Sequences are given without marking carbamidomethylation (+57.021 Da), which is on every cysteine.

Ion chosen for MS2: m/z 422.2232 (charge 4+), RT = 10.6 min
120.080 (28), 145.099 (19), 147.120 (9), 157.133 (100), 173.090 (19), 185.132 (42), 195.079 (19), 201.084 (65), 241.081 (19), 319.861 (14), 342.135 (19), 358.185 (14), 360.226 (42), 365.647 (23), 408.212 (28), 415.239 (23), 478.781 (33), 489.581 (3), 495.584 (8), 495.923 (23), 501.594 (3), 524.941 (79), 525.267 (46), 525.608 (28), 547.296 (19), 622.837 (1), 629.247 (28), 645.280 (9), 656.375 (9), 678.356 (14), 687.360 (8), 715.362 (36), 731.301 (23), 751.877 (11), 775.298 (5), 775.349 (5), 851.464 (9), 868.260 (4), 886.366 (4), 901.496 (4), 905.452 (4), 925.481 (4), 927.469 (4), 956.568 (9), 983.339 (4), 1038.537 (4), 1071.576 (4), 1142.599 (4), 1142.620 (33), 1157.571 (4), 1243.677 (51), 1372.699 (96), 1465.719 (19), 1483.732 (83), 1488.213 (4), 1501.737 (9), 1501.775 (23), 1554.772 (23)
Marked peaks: {"a2": 157.133, "y13": 1372.699, "y14-H2O": 1483.732, "y15(3+)": 524.941, "y12": 1243.677, "b2": 185.132, "y7": 715.362, "y9(2+)": 478.781, "y11": 1142.620, "y4": 408.212, "y15-H2O": 1554.772, "y7(2+)": 358.185, "y13-NH3(2+)": 678.356, "y9": 956.568, "y14": 1501.737, "y10": 1071.576}
Best match: LAEETADIKHAVSSSK
Posterior probability: 99%
Calculated mass: 1684.8632 Da; Matched intensity: 51%; Bond coverage: 9 of 15; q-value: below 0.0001; Measured neutral mass: 1684.864 Da; Residues whose order the peaks leave open: I8-K9, H10-V12, S13-K16

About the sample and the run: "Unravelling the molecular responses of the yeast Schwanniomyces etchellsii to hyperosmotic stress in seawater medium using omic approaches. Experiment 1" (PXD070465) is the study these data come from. Conditions of this sample: organism: Schwanniomyces etchellsii; strain: CECT 11406; material: yeast cells. The digest was prepared with trypsin. The instrument in this experiment was TripleTOF 6600+.